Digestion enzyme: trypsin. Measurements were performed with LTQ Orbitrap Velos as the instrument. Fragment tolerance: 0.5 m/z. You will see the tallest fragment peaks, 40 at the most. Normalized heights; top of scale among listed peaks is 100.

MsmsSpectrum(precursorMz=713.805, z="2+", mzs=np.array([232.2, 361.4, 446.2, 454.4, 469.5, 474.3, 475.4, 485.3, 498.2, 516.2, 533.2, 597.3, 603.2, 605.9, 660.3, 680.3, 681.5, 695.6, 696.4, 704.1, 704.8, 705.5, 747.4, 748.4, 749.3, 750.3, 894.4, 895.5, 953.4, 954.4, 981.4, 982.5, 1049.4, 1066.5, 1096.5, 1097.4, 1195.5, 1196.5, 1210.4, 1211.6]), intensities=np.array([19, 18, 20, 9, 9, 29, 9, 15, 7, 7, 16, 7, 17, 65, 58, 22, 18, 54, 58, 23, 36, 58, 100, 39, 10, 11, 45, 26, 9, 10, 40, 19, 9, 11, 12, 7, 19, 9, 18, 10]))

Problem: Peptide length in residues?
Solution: 13 residues long.

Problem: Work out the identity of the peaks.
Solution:
232.2: y2
446.2: b4
474.3: y4
475.4: y4 13C
516.2: b5-NH3
533.2: b5
603.2: y5
605.9: y11++
660.3: y6
680.3: b6
704.8: p-H2O++
747.4: y7
748.4: y7 13C
750.3: b7-NH3
894.4: y8
895.5: y8 13C
953.4: b9
981.4: y9
982.5: y9 13C
1049.4: b10-NH3
1066.5: b10
1096.5: y10
1097.4: y10 13C
1195.5: b11
1196.5: b11 13C
1210.4: y11
1211.6: y11 13C

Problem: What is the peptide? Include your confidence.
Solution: SENDSFSGELEGR
Confidence in the match: near certain

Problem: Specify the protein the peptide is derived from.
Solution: Sll1481 protein (sll1481, P74617), residues 375 to 387.